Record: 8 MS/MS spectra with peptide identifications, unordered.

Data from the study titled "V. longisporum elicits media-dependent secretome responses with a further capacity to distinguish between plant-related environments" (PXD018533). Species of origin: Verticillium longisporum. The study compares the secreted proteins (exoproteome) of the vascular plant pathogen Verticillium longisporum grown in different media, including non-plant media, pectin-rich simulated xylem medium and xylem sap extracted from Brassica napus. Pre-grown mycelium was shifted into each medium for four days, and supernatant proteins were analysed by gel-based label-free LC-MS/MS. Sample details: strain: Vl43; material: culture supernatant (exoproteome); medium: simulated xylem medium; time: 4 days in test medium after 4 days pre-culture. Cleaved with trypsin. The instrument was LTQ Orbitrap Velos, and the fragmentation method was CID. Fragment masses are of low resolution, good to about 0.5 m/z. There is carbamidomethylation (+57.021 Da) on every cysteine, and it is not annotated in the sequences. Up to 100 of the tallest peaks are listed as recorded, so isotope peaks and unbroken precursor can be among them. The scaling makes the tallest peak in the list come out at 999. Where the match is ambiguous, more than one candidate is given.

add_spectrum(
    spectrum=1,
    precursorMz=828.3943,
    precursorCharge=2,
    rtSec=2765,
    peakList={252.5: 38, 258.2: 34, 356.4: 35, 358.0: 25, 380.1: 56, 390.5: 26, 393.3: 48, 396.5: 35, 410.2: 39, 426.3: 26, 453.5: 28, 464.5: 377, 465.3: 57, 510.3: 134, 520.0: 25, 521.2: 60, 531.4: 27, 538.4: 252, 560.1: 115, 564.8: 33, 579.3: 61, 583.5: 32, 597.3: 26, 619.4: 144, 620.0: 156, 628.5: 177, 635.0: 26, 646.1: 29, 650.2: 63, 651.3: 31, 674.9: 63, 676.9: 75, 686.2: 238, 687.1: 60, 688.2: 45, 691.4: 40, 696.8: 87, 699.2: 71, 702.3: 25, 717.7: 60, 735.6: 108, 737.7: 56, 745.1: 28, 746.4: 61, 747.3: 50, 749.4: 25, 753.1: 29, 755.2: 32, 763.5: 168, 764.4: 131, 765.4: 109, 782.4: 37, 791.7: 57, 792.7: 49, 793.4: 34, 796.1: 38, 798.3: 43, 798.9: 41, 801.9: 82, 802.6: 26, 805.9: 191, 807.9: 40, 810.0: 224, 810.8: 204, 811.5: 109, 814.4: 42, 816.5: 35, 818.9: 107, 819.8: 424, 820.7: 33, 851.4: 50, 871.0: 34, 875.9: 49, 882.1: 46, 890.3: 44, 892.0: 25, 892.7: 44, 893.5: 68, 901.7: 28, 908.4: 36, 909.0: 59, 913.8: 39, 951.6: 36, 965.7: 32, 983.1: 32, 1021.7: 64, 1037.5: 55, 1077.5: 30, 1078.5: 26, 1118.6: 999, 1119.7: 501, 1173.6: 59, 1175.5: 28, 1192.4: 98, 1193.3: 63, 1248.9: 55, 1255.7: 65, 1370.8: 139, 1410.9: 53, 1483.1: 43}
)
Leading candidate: WVDHPEELADAFAR (prob. 0.99)
Peak assignments: 393.3 (y3), 464.5 (y4), 579.3 (y5), 763.5 (y7), 1021.7 (y9), 1118.6 (y10), 560.1 (y10++), 1255.7 (y11), 628.5 (y11++), 1370.8 (y12), 686.2 (y12++), 735.6 (y13++), 538.4 (b4), 893.5 (b7), 1077.5 (b9), 1410.9 (b12), 619.4 (y11-H2O++), 258.2 (a2), 510.3 (a4), 819.8 (p-H2O++), 465.3 (y4 M+1), 1078.5 (b9 M+1), 1119.7 (y10 M+1)

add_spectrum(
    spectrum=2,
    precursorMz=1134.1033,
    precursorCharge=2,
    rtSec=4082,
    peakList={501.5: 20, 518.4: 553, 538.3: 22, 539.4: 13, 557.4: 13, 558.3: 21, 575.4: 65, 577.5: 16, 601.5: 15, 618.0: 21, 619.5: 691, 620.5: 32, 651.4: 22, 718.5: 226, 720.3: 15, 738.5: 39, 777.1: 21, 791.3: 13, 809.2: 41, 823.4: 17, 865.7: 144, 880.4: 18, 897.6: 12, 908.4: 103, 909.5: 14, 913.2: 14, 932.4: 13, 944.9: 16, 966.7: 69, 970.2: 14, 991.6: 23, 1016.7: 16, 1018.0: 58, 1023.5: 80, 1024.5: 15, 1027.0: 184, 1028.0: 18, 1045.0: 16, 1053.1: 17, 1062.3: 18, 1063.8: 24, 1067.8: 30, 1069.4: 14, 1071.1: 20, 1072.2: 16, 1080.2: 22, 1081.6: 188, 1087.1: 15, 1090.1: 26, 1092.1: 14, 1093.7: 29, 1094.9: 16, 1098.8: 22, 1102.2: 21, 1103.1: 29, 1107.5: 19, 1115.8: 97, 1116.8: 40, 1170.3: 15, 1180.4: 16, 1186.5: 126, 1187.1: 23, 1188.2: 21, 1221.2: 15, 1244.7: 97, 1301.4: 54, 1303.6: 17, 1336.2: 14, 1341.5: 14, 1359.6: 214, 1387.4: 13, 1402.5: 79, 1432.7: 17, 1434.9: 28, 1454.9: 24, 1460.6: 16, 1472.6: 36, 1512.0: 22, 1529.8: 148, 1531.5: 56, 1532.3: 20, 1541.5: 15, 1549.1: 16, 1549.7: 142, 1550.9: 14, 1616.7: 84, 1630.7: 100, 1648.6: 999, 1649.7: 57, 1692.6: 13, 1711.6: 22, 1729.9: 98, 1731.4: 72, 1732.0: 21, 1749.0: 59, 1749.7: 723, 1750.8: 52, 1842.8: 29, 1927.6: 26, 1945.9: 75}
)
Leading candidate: DVPIILSGLDYDTFVTPVFR (prob. 0.99)
Peak assignments: 518.4 (y4), 619.5 (y5), 718.5 (y6), 966.7 (y8), 1081.6 (y9), 1244.7 (y10), 1359.6 (y11), 1472.6 (y12), 1529.8 (y13), 1616.7 (y14), 1729.9 (y15), 1842.8 (y16), 1027.0 (y18++), 538.3 (b5), 651.4 (b6), 738.5 (b7), 908.4 (b9), 1023.5 (b10), 1186.5 (b11), 1402.5 (b13), 1549.7 (b14), 1648.6 (b15), 1749.7 (b16), 1945.9 (b18), 1630.7 (b15-H2O), 1732.0 (b16-H2O), 865.7 (y7 or y15++), 620.5 (y5 M+1), 909.5 (b9 M+1), 1024.5 (b10 M+1), 1550.9 (b14 M+1), 1649.7 (b15 M+1), 1750.8 (b16 M+1)

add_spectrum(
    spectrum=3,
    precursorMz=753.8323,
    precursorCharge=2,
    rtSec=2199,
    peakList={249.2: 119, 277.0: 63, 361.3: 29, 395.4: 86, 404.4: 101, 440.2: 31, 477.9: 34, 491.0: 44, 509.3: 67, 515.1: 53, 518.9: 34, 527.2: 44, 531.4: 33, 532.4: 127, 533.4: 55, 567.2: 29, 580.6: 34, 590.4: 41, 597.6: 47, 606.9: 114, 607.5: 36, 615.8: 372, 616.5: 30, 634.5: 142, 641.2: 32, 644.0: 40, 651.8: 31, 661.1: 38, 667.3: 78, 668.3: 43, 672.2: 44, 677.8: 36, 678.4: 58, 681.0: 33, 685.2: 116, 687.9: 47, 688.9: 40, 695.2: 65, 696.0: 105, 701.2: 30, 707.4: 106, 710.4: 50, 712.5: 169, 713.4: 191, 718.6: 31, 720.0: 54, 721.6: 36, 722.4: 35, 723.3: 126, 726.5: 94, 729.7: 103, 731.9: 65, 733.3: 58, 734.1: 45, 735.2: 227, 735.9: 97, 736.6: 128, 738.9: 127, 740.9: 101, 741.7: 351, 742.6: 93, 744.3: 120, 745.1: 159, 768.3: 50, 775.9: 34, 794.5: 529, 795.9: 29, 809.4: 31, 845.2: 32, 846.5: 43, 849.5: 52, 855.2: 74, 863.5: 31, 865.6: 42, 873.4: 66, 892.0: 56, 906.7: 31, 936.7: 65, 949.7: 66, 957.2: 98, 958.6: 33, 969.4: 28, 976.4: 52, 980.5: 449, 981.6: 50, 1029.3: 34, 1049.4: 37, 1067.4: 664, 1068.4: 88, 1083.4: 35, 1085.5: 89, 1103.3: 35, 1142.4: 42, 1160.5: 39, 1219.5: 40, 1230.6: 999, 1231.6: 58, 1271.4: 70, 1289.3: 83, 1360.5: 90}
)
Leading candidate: YLYSWCTEGEAK (prob. 0.99)
Peak assignments: 404.4 (y4), 634.5 (y6), 794.5 (y7), 980.5 (y8), 1067.4 (y9), 1230.6 (y10), 615.8 (y10++), 440.2 (b3), 713.4 (b5), 873.4 (b6), 1160.5 (b9), 1360.5 (b11), 606.9 (y10-H2O++), 509.3 (b4-H2O), 1085.5 (b8-H2O), 249.2 (a2), 745.1 (p-H2O++), 981.6 (y8 M+1), 1068.4 (y9 M+1), 1231.6 (y10 M+1)

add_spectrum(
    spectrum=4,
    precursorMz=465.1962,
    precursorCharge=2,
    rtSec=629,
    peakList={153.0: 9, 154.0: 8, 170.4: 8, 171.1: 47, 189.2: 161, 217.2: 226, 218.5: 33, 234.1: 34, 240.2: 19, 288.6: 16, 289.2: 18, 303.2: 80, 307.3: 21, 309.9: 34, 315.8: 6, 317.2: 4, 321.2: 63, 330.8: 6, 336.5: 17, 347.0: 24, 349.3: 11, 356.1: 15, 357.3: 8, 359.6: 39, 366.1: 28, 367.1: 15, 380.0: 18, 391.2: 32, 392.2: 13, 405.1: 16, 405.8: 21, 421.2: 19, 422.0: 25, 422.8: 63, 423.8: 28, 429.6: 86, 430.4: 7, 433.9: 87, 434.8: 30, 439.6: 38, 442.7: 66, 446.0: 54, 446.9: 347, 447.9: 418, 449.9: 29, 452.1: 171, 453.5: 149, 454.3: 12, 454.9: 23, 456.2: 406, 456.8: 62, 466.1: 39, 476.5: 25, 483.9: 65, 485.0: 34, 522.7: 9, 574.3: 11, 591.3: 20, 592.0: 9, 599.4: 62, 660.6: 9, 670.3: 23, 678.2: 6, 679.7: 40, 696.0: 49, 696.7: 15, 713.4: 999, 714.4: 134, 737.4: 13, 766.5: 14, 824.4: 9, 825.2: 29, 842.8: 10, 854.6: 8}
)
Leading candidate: SENDYSSK (prob. 0.99)
Peak assignments: 234.1 (y2), 321.2 (y3), 599.4 (y5), 713.4 (y6), 217.2 (b2), 591.3 (b5-H2O), 189.2 (a2), 303.2 (a3), 456.2 (p-H2O++), 714.4 (y6 M+1)

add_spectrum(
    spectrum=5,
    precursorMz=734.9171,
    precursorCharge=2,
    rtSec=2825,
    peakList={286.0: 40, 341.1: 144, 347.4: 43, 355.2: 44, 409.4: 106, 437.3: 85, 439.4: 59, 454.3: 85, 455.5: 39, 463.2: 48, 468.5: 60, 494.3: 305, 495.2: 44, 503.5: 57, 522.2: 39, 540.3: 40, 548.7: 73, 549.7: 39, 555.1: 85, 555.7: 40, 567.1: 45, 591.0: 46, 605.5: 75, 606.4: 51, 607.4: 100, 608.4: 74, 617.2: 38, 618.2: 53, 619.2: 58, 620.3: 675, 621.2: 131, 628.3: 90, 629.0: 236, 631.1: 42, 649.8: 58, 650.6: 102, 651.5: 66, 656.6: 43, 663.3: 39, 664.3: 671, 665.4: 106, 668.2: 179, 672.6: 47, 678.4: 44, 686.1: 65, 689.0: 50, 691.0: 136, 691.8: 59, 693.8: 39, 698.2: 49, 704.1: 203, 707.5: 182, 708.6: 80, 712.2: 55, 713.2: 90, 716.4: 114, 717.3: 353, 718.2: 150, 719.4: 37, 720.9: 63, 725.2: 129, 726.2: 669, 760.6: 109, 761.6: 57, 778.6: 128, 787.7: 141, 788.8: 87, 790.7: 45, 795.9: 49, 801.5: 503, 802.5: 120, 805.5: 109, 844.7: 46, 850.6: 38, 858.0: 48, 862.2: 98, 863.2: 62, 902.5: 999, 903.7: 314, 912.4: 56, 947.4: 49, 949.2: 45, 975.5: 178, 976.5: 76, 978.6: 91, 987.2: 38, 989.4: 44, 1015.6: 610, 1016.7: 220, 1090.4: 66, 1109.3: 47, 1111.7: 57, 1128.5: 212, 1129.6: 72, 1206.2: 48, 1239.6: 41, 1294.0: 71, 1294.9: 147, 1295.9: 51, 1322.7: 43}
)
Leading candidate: VLQILTHGIGFDR (prob. 0.99)
Peak assignments: 494.3 (y4), 607.4 (y5), 664.3 (y6), 801.5 (y7), 902.5 (y8), 1015.6 (y9), 1128.5 (y10), 629.0 (y11++), 341.1 (b3), 454.3 (b4), 668.2 (b6), 805.5 (b7), 975.5 (b9), 1294.9 (b12), 1111.7 (y10-NH3), 1239.6 (y11-NH3), 650.6 (b6-H2O), 844.7 (b8-H2O), 437.3 (y3 or b4-NH3), 726.2 (p-H2O++), 495.2 (y4 M+1), 665.4 (y6 M+1), 802.5 (y7 M+1), 903.7 (y8 M+1), 976.5 (b9 M+1), 1016.7 (y9 M+1), 1129.6 (y10 M+1), 1295.9 (b12 M+1)

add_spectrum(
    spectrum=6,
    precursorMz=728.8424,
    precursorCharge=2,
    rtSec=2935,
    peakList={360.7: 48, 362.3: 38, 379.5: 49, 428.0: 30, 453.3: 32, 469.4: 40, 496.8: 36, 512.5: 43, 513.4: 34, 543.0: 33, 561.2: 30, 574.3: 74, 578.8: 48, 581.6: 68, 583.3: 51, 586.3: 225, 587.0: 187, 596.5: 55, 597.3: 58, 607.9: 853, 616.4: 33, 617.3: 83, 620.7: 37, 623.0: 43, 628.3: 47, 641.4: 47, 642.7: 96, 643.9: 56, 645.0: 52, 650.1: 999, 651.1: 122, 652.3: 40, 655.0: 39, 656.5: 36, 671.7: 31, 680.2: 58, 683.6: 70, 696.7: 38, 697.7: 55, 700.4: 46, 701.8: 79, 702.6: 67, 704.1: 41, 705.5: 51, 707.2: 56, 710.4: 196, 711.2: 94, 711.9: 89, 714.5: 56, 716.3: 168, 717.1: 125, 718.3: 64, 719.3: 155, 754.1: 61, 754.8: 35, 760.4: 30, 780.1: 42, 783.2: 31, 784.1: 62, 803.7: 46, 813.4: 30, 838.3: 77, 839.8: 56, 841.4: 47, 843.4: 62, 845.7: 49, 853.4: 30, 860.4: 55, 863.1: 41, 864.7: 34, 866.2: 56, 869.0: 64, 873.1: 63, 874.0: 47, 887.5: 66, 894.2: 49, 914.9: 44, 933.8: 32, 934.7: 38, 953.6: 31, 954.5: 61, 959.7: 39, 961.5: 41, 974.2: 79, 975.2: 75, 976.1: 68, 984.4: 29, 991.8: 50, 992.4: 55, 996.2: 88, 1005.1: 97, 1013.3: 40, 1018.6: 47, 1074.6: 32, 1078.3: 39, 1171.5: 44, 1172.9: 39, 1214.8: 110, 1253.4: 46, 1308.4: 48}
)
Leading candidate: LEPLDEYFAM(ox)GR (prob. 0.90)
Peak assignments: 597.3 (y5), 1214.8 (y10), 607.9 (y10++), 453.3 (b4), 860.4 (b7)

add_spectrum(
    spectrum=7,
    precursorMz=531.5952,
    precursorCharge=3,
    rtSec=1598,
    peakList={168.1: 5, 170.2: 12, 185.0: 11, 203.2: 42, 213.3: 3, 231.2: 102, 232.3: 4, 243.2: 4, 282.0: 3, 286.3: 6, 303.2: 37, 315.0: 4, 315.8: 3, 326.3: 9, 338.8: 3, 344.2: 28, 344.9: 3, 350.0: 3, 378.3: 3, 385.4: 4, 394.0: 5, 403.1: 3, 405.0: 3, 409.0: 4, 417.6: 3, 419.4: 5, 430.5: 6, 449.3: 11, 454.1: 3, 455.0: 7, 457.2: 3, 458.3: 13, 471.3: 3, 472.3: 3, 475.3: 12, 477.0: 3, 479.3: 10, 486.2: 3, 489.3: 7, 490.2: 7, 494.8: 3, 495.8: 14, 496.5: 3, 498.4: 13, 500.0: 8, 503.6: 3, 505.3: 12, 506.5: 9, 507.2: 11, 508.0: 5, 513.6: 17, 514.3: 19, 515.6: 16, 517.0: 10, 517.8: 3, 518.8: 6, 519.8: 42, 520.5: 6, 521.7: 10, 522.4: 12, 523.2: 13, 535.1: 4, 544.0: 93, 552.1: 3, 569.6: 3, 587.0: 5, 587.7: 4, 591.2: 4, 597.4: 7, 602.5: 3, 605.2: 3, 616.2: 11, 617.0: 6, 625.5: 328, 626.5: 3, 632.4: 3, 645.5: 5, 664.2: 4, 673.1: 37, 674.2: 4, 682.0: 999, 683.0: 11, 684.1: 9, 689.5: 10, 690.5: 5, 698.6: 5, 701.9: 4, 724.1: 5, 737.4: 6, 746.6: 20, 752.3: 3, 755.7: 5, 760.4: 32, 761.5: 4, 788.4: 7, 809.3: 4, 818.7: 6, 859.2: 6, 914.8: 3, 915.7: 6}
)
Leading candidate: TELYGNCGTVLTHK (prob. 0.99)
Peak assignments: 544.0 (y10++), 625.5 (y11++), 682.0 (y12++), 746.6 (y13++), 231.2 (b2), 344.2 (b3), 673.1 (y12-H2O++), 203.2 (a2)

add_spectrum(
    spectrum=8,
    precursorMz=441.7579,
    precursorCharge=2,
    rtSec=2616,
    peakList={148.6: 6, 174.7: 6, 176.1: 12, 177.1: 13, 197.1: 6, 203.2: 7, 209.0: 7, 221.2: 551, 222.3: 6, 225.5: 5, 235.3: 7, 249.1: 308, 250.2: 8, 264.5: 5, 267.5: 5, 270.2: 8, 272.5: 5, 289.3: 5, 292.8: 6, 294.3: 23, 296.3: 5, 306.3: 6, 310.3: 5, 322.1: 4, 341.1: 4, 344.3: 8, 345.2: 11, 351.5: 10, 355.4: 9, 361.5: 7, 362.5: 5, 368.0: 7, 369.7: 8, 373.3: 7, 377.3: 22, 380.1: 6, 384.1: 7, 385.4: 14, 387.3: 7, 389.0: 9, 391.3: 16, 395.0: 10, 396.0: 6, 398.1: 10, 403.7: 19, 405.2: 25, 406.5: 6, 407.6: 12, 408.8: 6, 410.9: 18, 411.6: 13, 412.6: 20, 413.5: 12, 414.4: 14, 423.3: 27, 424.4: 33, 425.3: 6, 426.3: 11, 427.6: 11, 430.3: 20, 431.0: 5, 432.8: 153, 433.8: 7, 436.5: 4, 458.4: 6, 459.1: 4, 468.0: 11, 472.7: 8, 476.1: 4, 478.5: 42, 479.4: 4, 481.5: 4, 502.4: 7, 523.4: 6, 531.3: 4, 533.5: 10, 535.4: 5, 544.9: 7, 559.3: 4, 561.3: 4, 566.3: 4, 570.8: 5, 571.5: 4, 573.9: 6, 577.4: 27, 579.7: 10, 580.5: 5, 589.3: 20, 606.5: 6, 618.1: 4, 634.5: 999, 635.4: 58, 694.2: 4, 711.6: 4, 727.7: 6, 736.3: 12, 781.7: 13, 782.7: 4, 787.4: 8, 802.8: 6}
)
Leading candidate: TFGVAIFK (prob. 0.99)
Peak assignments: 294.3 (y2), 478.5 (y4), 577.4 (y5), 634.5 (y6), 249.1 (b2), 405.2 (b4), 589.3 (b6), 221.2 (a2), 377.3 (a4), 432.8 (p-H2O++), 479.4 (y4 M+1), 635.4 (y6 M+1)